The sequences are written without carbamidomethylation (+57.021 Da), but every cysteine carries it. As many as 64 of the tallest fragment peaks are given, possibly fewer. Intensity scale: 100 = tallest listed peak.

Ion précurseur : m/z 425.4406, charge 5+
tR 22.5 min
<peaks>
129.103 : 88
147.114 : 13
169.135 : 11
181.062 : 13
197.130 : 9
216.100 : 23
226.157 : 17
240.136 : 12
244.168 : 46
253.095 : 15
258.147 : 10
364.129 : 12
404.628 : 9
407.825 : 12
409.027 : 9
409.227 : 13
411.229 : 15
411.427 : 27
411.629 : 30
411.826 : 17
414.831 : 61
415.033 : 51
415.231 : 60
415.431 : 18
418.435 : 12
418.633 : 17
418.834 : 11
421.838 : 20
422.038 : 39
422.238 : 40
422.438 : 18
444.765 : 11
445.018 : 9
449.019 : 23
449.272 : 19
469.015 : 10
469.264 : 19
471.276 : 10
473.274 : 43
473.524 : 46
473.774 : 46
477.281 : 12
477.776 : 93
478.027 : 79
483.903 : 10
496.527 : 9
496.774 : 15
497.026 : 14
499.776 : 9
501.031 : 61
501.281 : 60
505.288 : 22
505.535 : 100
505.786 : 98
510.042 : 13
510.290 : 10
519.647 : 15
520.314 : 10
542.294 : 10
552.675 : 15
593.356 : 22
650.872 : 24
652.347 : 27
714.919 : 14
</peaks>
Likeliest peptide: SQDHVKKDSLRELSQKPK (0.90)
Modified residues: none; Elemental formula: C90H155N29O30; Theoretical neutral mass: 2122.1495 Da; Precursor error: +8.1 ppm; Bond coverage: 8 of 17
Peaks accounted for: {"y1-H2O+": 129.103, "y1+": 147.114, "b2+": 216.100, "y2-H2O+": 226.157, "y2+": 244.168, "precursor-H2O^5": 421.838, "precursor-NH3^5": 422.038, "precursor-NH3^5 M+1": 422.238, "precursor-NH3^5 M+2": 422.438, "y13+++": 519.647, "y14+++": 552.675, "y10++": 593.356, "y11++": 650.872, "y12++": 714.919}

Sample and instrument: Sample species: Homo sapiens. Digestion was done with trypsin. Fragmentation was done with HCD.